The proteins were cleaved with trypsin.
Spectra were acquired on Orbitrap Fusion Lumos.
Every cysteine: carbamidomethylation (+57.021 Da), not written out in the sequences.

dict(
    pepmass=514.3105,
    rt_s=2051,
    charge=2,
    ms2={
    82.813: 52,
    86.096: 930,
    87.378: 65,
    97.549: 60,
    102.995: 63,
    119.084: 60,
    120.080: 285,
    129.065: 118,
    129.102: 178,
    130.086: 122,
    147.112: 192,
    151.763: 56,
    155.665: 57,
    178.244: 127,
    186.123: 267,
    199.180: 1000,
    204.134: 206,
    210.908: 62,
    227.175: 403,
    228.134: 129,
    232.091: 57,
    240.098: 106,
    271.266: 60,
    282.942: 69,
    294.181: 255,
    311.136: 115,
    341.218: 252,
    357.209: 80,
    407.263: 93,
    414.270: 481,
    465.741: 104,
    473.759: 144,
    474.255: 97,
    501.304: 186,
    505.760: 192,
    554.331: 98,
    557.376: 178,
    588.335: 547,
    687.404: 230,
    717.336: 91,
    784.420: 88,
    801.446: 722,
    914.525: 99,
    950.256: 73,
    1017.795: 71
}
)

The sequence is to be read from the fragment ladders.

The uncharged mass of the precursor at m/z 514.3105 (2+) is 1026.606 Da.

The y ladder begins at 19.018 (water plus a proton) and is read from the C-terminus:
y1 147.112: +128.094 = K
y2 204.134: +57.022 = G
y4 414.270: +210.136 = a mass that would fit L/I + P
y5 501.304: +87.034 = S
y6 588.335: +87.031 = S
y7 687.404: +99.069 = V
y8 801.446: +114.042 = N
y9 914.525: +113.079 = L/I
Mass difference, last y ion to MH+: 113.09 = L/I

b series read N-terminus first; origin at a proton (1.007):
b2 227.175: +226.168 = perhaps L/I + L/I
b3 341.218: +114.043 = N

Putting the steps together: LLNVSS[210.136]GK. This is not a full sequence. Leu and Ile weigh the same, so both are written L.

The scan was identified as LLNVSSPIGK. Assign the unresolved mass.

The gap of 210.136 is PI, calculated 210.137.
The peptide's calculated mass is 1026.607 Da.

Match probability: 0.99
Peak assignments: {"199.180": "a2", "86.096": "immonium L/I", "801.446": "y8", "588.335": "y6", "414.270": "y4", "227.175": "b2", "186.123": "y2-H2O", "341.218": "b3", "687.404": "y7", "204.134": "y2", "147.112": "y1", "501.304": "y5", "129.102": "y1-H2O", "228.134": "int(LN)", "130.086": "y1-NH3", "914.525": "y9", "784.420": "y8-NH3"}